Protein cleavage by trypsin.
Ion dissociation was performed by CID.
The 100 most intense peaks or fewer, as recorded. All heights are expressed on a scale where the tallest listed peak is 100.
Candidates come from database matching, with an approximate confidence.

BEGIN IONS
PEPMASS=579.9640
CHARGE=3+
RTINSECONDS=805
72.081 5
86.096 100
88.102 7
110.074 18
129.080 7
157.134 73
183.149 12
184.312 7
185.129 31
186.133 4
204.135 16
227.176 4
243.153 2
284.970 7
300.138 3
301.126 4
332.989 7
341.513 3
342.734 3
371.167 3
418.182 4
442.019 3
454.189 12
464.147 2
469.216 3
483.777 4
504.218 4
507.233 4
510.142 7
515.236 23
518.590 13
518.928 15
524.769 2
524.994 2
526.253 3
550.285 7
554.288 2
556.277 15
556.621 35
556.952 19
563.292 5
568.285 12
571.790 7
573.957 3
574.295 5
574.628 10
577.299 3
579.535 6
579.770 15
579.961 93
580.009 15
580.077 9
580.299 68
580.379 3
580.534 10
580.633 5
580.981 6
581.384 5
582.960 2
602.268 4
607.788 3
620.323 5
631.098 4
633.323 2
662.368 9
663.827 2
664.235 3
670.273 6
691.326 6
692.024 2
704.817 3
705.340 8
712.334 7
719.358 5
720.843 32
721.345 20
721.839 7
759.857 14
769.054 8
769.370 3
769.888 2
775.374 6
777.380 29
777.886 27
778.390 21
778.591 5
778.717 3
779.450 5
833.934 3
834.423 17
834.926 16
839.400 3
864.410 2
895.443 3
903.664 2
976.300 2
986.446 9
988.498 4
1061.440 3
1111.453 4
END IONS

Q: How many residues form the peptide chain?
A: Its length is 15 residues.

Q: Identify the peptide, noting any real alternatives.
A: ALLNNSHYYHLAHGK (confident)

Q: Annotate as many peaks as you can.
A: L/I immonium 86.096, H immonium 110.074, a2 157.134, b2 185.129, b2+i 186.133, y2 204.135, LL internal 227.176, y13(3+) 518.590, y13(3+)+i 518.928, y9(2+) 563.292, prec-18(3+) 573.957, prec-17(3+) 574.295, y6 662.368, b11(2+) 663.827, y12-17(2+) 712.334, y12(2+) 720.843, y12(2+)+i 721.345, y13(2+) 777.380, y13(2+)+i 777.886, y13(2+)+2i 778.390, y14(2+) 833.934, b8-18 895.443, y8 988.498